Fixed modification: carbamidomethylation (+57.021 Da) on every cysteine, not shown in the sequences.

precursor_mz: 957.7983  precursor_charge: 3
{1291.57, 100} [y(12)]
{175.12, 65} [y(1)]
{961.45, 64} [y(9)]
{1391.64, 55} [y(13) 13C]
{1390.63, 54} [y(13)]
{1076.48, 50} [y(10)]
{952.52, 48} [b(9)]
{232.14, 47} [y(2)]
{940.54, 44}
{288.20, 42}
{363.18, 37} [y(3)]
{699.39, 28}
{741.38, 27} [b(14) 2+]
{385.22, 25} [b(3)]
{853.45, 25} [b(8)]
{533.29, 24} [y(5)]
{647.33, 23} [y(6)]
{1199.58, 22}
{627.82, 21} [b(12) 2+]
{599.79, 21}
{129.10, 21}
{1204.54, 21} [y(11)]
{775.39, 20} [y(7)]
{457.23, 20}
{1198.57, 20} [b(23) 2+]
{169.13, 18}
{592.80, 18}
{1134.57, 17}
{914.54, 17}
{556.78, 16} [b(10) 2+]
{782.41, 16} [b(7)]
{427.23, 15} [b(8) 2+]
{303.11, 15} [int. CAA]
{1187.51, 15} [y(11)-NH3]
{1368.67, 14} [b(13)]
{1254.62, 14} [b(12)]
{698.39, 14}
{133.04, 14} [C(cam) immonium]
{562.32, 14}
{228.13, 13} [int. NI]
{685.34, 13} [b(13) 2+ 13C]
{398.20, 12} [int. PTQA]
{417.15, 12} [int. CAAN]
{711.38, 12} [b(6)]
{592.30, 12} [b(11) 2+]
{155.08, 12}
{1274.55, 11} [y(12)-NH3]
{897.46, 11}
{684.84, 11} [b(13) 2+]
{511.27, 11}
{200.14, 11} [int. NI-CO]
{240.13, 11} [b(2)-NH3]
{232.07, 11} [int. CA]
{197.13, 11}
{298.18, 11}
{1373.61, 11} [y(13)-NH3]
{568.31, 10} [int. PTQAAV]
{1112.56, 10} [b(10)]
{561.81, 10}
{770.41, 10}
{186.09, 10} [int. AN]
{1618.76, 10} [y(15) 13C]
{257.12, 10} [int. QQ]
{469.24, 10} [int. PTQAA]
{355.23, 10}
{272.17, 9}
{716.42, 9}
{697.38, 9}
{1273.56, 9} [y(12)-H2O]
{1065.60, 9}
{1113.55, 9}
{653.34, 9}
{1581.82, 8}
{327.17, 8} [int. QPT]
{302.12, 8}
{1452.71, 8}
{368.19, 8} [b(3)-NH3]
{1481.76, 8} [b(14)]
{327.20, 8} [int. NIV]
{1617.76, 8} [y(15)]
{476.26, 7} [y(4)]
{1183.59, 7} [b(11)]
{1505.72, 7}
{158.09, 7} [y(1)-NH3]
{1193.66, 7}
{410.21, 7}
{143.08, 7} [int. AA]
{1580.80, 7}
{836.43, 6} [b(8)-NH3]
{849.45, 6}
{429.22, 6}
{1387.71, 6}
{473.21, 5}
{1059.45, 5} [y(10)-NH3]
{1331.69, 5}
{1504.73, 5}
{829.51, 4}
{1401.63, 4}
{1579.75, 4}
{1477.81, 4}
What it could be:
1. KQQPTQAAVCAANIVSQDGEQNGLMGR (confidence 99%)
PTMs: only the fixed ones
Elemental formula: C116H195N39O42S2
Monoisotopic mass: 2870.3763 Da
Share of listed intensity explained: 68%
Bonds covered: 21 of 26
Measured neutral mass: 2870.373 Da

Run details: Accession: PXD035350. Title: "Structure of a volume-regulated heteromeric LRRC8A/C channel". Species in the dataset: Homo sapiens and Mus musculus. Affinity-purified complexes digested with iST kit, heavy peptides spiked in; nanoUPLC C18 column, 60 min gradient, Orbitrap Exploris 480 in PRM mode and DDA. Cleavage enzyme: trypsin. The peptides were measured on Orbitrap Exploris 480.